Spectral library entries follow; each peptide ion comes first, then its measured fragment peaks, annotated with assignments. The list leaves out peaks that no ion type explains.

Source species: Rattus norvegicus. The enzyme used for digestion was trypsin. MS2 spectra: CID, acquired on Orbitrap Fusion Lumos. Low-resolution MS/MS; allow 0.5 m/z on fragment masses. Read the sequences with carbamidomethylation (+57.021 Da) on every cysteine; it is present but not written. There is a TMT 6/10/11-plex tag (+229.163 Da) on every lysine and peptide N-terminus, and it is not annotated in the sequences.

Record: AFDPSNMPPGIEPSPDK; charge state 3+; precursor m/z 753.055
[678.96, 100] (b11^2)
[633.41, 96] (y10^2)
[992.45, 90] (b7)
[772.40, 72] (y5)
[901.44, 48] (y6)
[743.60, 42] (b12^2)
[386.71, 22] (y5^2)
[883.39, 15] (y6-H2O)
[376.23, 15] (y1)
[993.42, 15] (b7 iso1)
[588.35, 14] (y3)
[861.37, 13] (b6)
[698.87, 13] (y11^2)
[670.33, 12] (b11-H2O^2 or b11-NH3^2)
[622.36, 12] (b10^2)
[1485.72, 12] (b12)
[496.71, 8] (b7^2)
[451.35, 8] (y6^2)
[1168.67, 8] (y9)
[1356.72, 8] (b11)
[902.40, 8] (y6 iso1)
[294.73, 7] (y3^2)
[675.36, 7] (y4)
[773.37, 7] (y5 iso1)
[491.20, 6] (y2)
[570.36, 6] (y3-H2O)
P(correct): 99%

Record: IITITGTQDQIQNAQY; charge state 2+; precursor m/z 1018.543
[1413.87, 100] (b11)
[1541.86, 93] (b12)
[670.39, 90] (b4)
[1726.97, 61] (b14)
[1366.68, 60] (y12)
[771.40, 55] (b5)
[828.52, 49] (b6)
[1300.72, 48] (b10)
[456.38, 47] (b2)
[1009.40, 47] (prec-H2O^2)
[979.46, 45] (y8)
[1172.85, 44] (b9)
[1265.56, 43] (y11)
[800.56, 38] (a6)
[1057.62, 37] (b8)
[1208.42, 36] (y10)
[1655.95, 33] (b13)
P(correct): 99%

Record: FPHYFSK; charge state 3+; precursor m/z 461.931
[387.63, 100] (b4^2 or y4^2)
[306.24, 88] (b3^2)
[611.32, 87] (b3)
[610.33, 84] (y3)
[446.40, 35] (a2)
[376.28, 26] (y1)
[773.33, 23] (y4)
[612.34, 15] (b3 iso1)
[474.26, 12] (b2)
[504.68, 9] (b6^2 or y6^2)
[136.06, 9] (Y immonium)
[475.22, 3] (b2 iso1)
P(correct): 95%